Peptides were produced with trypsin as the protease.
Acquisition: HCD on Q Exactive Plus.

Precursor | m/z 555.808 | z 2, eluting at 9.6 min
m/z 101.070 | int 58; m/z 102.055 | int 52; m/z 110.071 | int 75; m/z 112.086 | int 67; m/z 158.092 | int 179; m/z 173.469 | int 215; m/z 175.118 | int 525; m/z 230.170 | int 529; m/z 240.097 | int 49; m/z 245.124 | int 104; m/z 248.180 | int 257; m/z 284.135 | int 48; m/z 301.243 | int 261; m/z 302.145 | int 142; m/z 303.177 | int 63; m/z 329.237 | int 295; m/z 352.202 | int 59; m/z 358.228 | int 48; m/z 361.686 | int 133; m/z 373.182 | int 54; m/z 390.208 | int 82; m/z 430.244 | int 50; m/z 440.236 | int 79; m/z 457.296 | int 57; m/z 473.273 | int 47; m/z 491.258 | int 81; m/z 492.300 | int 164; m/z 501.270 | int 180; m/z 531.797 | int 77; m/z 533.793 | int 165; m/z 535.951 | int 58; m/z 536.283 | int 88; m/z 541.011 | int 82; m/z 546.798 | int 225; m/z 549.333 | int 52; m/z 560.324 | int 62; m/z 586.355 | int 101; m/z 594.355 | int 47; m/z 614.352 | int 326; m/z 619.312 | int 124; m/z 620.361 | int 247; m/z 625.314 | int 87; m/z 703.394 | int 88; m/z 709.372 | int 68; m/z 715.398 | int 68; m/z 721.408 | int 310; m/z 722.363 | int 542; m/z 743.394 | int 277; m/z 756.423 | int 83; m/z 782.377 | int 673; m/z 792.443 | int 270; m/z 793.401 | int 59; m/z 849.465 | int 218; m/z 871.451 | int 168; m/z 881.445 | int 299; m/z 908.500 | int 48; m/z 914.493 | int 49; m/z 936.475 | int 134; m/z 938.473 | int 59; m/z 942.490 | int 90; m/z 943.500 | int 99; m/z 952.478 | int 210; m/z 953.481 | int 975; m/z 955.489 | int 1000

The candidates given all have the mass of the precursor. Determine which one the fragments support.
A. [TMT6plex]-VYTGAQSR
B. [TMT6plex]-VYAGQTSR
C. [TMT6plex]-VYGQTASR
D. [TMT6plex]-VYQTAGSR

The answer is D.

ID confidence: almost certain
Interpreted peaks: imm. Q 101.070, imm. R-NH3 112.086, y1-NH3 158.092, y1 175.118, tag ion 230.170, y2-NH3 245.124, a1 301.243, y3-NH3 302.145, b1 329.237, y4-NH3 373.182, y4 390.208, y5 491.258, b2 492.300, precursor-H2O^2+ 546.798, y6 619.312, b3 620.361, b4-H2O 703.394, b4 721.408, y7 782.377, b5 792.443, b6 849.465